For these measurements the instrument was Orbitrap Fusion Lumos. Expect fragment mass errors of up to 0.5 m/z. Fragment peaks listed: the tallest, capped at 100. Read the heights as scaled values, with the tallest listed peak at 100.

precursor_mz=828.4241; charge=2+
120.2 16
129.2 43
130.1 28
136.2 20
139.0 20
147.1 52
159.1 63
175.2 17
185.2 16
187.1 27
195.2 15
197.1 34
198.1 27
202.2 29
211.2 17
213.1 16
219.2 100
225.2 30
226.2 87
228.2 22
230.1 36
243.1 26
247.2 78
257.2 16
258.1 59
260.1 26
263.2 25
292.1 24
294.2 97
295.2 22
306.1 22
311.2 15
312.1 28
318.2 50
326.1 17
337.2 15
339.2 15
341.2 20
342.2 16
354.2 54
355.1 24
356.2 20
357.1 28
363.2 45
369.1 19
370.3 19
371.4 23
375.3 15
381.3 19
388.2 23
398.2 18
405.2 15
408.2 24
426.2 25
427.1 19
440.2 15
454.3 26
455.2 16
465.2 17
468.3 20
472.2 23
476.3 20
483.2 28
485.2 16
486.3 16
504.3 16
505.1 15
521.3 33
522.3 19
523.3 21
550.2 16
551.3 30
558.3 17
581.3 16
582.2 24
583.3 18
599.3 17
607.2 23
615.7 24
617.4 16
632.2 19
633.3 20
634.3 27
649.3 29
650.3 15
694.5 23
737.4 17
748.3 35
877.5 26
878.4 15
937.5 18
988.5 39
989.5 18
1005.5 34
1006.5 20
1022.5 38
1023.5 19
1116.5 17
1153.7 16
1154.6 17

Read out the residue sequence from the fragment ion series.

Precursor m/z 828.4241, charge 2+, neutral mass 1654.834 Da.

y ions, from the C-terminus, starting at water plus a proton (19.018):
y1 147.1: +128.1 = K/Q
y2 294.2: +147.1 = F
y4 521.3: +227.1 = a gap that fits A + R, or K/Q + V, or L/I + N (order open)
y5 649.3: +128.0 = K/Q
y6 748.3: +99.0 = V
y7 877.5: +129.2 = E
y8 1005.5: +128.0 = K/Q
Step from the last y ion to MH+: 650.3 = an open gap

Here is the b series, read from the N-terminus and starting from a proton (1.007):
b2 225.2: +224.2 = a gap that fits H + S (order open)
b3 312.1: +86.9 = S
b4 426.2: +114.1 = N
b5 523.3: +97.1 = P

Joining the ladders at b 523.3 and y 1005.5: 128.0 = K/Q

The steps fix <224.2>SNP(K/Q)(K/Q)EV(K/Q)<227.1>F(K/Q), where a mass stands for residues that they leave open.

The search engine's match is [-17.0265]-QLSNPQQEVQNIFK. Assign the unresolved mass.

[-17.0265]-QL weighs 224.116, for the gap of 224.2.
NI weighs 227.127, for the gap of 227.1.
The peptide's calculated mass is 1654.831 Da.

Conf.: 99%
Peaks accounted for: [(129.2, "y1-H2O"), (147.1, "y1"), (197.1, "a2"), (225.2, "b2"), (294.2, "y2"), (312.1, "b3"), (408.2, "b4-H2O"), (426.2, "b4"), (504.3, "y4-NH3"), (521.3, "y4"), (523.3, "b5"), (633.3, "b6-H2O"), (634.3, "b6-NH3"), (649.3, "y5"), (650.3, "y5 iso1"), (748.3, "y6"), (877.5, "y7"), (878.4, "y7 iso1"), (988.5, "y8-NH3"), (1005.5, "y8"), (1006.5, "y8 iso1"), (1116.5, "y9-NH3")]